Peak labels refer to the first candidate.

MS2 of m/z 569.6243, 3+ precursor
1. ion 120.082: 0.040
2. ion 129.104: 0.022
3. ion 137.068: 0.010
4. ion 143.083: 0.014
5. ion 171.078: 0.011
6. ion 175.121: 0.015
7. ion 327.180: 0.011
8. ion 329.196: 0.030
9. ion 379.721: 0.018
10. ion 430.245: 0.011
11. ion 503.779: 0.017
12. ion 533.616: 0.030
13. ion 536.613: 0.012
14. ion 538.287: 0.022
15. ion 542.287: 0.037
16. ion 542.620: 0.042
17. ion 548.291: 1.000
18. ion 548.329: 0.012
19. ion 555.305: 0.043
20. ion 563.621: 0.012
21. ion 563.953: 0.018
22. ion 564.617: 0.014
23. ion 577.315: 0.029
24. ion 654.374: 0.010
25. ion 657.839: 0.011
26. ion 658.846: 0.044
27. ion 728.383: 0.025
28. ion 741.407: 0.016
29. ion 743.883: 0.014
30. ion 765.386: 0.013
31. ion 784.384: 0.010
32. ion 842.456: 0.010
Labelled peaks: 120.082 is F immonium, 171.078 is b2-64, 175.121 is y1, 327.180 is b3-64, 329.196 is y3, 379.721 is y7(2+), 430.245 is y8(2+), 503.779 is y9(2+), 548.291 is p-64(3+), 555.305 is y5-17, 563.621 is p-18(3+), 563.953 is p-17(3+), 577.315 is y10(2+), 654.374 is y6-17, 658.846 is y11(2+), 728.383 is y12-17(2+), 741.407 is y7-17, 784.384 is b6-64, 842.456 is y8-17
Proposed peptide: SM[Oxidation]RYFFTSVSRPGR (very high)
Modified residues: oxidation on M2
Formula: C75H115N23O21S
Monoisotopic mass: 1705.8359 Da
Precursor mass error: +8.9 ppm
Matched intensity: 84%
Cleavages seen: 7 of 13
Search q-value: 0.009
From protein: HLA class I histocompatibility antigen, A alpha chain (HLA-A, P04439)
Position in protein: 28-41
Protein's organism: Homo sapiens
Precursor neutral mass: 1705.851 Da
Stretches of unproven order: S1-R3, S8-R11, P12-G13

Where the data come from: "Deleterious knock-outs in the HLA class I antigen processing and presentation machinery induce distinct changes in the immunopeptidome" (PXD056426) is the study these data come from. Species of origin: Homo sapiens. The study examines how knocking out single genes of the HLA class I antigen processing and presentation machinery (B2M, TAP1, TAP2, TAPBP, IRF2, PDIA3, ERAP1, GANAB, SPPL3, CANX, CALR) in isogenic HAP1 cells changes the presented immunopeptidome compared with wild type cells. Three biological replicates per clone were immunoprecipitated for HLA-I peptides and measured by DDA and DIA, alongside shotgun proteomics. Enzyme: none (no digestion step). Note that the data were acquired on Q Exactive HF with HCD fragmentation.